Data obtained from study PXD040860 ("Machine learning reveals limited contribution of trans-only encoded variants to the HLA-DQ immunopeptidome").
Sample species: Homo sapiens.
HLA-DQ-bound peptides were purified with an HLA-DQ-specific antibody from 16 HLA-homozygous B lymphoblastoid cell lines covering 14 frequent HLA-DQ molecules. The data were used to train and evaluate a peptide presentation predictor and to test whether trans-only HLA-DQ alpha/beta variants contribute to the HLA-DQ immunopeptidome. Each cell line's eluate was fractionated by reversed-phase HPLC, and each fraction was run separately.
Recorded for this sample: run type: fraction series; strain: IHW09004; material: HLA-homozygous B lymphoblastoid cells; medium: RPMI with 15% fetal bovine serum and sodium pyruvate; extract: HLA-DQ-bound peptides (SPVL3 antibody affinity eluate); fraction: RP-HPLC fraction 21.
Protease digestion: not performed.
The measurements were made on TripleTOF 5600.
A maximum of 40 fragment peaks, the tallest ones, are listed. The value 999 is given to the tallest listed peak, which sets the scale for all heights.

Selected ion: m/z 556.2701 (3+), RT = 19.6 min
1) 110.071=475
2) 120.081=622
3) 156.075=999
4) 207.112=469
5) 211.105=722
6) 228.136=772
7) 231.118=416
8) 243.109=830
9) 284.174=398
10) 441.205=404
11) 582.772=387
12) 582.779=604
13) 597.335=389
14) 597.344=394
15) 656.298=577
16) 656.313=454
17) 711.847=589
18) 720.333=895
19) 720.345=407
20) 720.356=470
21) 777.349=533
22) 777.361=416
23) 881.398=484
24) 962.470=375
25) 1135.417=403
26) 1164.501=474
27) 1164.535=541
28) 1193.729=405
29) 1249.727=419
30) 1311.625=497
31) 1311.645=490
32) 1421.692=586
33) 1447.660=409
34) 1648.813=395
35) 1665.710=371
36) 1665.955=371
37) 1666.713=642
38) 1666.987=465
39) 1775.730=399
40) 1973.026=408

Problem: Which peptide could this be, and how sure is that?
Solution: LNQFSDMSFAEIKH
Estimated confidence: almost certain, 99%

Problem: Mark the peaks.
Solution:
ion	m/z
immonium H	110.071
immonium F	120.081
y1+	156.075
b2-NH3+	211.105
b2+	228.136
y2+	284.174
y10++	582.772
y5+	597.335
y11++	656.313
y12++	720.333
y13++	777.361
y8+	962.470
y10+	1164.535
y11+	1311.625